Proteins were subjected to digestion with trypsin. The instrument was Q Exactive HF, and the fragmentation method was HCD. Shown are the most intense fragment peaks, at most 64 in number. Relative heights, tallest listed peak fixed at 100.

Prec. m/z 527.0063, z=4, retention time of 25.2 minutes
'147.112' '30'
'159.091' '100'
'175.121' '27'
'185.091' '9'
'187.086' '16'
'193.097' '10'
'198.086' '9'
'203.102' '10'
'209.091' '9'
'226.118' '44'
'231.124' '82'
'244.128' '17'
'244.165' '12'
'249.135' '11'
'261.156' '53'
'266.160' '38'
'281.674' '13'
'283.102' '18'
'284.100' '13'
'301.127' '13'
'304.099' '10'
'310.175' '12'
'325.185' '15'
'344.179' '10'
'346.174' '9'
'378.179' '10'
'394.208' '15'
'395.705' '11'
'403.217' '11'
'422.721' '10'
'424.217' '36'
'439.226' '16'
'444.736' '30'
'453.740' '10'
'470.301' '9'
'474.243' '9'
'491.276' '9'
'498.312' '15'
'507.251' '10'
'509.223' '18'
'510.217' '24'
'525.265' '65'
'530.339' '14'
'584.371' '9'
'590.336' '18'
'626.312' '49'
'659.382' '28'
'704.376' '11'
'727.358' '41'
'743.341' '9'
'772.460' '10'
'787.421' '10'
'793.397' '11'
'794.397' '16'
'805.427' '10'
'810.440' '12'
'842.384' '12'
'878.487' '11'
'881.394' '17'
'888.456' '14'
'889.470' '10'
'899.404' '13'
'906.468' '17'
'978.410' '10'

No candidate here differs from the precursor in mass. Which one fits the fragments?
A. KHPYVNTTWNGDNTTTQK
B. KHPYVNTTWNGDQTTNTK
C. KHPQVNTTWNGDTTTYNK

Choice C, KHPQVNTTWNGDTTTYNK. The number of matched b and y ions is 2 for A, 2 for B and 16 for C.

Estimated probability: 99%
Peak identities: 147.11 is y1, 159.09 is immonium W, 185.09 is int TT-H2O, 203.10 is int TT, 226.12 is int PQ, 244.13 is y2-NH3, 249.14 is b2-NH3, 261.16 is y2, 266.16 is b2, 301.13 is int WN, 325.19 is int PQV, 344.18 is b6-NH3(2+), 394.21 is b7-H2O(2+), 403.22 is b7(2+), 424.22 is y3, 439.23 is int PQVN, 444.74 is b8-H2O(2+), 453.74 is b8(2+), 474.24 is b4-NH3, 491.28 is b4, 507.25 is y4-H2O, 525.27 is y4, 590.34 is b5, 626.31 is y5, 704.38 is b6, 727.36 is y6, 787.42 is b7-H2O, 805.43 is b7, 842.38 is y7, 881.39 is y8-H2O, 888.46 is b8-H2O, 899.40 is y8, 906.47 is b8